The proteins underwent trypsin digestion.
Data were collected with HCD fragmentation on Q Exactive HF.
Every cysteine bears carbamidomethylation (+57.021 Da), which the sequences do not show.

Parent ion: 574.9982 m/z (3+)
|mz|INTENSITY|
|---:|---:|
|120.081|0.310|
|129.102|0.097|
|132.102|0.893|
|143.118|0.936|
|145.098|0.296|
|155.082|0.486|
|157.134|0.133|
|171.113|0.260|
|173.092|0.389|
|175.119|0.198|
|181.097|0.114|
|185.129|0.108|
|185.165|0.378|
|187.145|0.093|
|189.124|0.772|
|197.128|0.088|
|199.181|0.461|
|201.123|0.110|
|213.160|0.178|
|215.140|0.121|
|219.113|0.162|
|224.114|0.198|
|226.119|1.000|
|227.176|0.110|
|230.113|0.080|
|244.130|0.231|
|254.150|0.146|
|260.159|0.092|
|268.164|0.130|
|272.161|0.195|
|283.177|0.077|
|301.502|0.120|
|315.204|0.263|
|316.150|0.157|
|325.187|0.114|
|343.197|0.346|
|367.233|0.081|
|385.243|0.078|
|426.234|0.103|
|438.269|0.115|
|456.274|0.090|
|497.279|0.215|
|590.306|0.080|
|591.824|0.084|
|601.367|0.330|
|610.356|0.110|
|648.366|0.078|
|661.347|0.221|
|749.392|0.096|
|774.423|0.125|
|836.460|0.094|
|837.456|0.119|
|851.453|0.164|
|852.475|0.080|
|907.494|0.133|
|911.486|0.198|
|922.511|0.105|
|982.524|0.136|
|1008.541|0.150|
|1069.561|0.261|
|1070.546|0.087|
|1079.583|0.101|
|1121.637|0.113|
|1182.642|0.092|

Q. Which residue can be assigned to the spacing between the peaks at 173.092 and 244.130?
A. Subtraction gives 71.038, which matches the residue mass of alanine (A) (71.037).

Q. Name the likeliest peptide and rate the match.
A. ATAVLTAIKHDLSAAAGL - secure, 99%

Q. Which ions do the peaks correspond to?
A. {"b3-H2O": 226.119, "y1": 132.102, "y2": 189.124, "b2-H2O": 155.082, "b2": 173.092, "b4": 343.197, "a2": 145.098, "a4": 315.204, "y2-H2O": 171.113, "b3": 244.130, "internal-TAV": 272.161, "internal-DLS": 316.150, "internal-TAV-H2O": 254.150, "y10": 982.524, "b5-H2O": 438.269, "b4-H2O": 325.187, "b11": 1121.637, "b7-H2O": 610.356, "y3": 260.159, "b5": 456.274, "internal-SAA": 230.113, "internal-TAVL": 385.243}

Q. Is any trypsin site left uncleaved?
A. Missed cleavages: 1; C-terminal to K9.